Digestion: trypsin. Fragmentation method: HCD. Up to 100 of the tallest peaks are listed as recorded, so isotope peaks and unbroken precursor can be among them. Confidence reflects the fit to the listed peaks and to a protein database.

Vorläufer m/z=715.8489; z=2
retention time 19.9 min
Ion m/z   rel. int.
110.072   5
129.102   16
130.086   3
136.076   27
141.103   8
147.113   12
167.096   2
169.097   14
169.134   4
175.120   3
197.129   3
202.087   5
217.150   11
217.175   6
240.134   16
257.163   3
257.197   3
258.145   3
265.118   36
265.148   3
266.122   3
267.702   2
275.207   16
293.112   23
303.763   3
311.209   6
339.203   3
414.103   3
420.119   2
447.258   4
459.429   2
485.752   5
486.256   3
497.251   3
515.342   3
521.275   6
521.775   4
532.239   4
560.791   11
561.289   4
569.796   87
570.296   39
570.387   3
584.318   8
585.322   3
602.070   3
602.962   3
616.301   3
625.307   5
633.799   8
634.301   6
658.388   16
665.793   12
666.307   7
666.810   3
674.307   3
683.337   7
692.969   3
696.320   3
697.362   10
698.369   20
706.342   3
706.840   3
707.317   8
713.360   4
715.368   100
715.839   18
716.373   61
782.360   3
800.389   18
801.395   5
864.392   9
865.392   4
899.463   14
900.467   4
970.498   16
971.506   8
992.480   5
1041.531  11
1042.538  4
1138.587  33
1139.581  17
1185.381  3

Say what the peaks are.
110.072 [imm H]; 129.102 [y1-H2O]; 130.086 [y1-NH3]; 136.076 [imm Y]; 141.103 [int PA-CO]; 147.113 [y1]; 169.097 [int PA]; 240.134 [int PAA]; 257.197 [y2-H2O]; 258.145 [int AVS]; 265.118 [a2]; 266.122 [a2 iso1]; 275.207 [y2]; 293.112 [b2]; 339.203 [int PAAV]; 447.258 [y4]; 485.752 [y9 2+]; 486.256 [y9 2+ iso1]; 521.275 [y10 2+]; 521.775 [y10 2+ iso1]; 532.239 [b5]; 560.791 [y11-H2O 2+]; 561.289 [y11-H2O 2+ iso1]; 569.796 [y11 2+]; 570.296 [y11 2+ iso1]; 584.318 [y5]; 585.322 [y5 iso1]; 625.307 [y12-H2O 2+]; 633.799 [b12-H2O 2+]; 634.301 [b12-H2O 2+ iso1]; 713.360 [y6]; 800.389 [y7]; 801.395 [y7 iso1]; 899.463 [y8]; 900.467 [y8 iso1]; 970.498 [y9]; 971.506 [y9 iso1]; 1041.531 [y10]; 1042.538 [y10 iso1]; 1138.587 [y11]; 1139.581 [y11 iso1]

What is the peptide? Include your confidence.
YEPAAVSEHGDKK - almost certain

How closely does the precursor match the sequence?
A theoretical m/z of 715.8492 puts the error at -0.4 ppm.

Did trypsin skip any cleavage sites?
n = 1; after K12.